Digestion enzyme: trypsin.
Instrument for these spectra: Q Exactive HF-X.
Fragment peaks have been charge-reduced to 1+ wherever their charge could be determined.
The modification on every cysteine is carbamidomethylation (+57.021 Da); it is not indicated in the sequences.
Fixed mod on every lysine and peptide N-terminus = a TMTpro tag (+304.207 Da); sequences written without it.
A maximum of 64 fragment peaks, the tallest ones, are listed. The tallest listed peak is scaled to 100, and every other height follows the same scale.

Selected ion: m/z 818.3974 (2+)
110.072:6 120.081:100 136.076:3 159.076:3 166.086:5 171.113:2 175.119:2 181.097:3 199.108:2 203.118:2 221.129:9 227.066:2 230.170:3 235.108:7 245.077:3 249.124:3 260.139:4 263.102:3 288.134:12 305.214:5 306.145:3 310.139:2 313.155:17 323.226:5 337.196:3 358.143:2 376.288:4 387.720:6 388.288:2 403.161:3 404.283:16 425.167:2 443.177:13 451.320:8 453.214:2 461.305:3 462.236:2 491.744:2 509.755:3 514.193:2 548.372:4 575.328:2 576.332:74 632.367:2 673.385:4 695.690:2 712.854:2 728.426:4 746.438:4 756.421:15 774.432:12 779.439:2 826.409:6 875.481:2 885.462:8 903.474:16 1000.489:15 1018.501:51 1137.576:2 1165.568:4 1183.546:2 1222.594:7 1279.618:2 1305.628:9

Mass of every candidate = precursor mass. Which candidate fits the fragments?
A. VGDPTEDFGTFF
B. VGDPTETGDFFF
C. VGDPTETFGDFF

Best fit: A
Totals of matched b and y ions: 11 for A, 8 for B and 8 for C.

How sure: very high
Annotation: {"120.081": "imm(F)", "159.076": "internal GT", "166.086": "y1+", "171.113": "internal PT-CO", "181.097": "internal PT-H2O", "199.108": "internal PT", "221.129": "internal TF-CO", "227.066": "internal ED-H2O", "235.108": "internal DF-CO", "245.077": "internal ED", "249.124": "internal TF", "263.102": "internal DF", "288.134": "internal FGT-H2O", "305.214": "cleaved tag", "306.145": "internal FGT", "313.155": "y2+", "376.288": "a1+", "404.283": "b1+", "443.177": "internal DPTE", "453.214": "y4-H2O+", "461.305": "b2+", "576.332": "b3+", "673.385": "b4+", "746.438": "a5+", "756.421": "b5-H2O+", "774.432": "b5+", "875.481": "a6+", "885.462": "b6-H2O+", "903.474": "b6+", "1000.489": "b7-H2O+", "1018.501": "b7+", "1137.576": "a8+", "1165.568": "b8+", "1222.594": "b9+", "1305.628": "b10-H2O+"}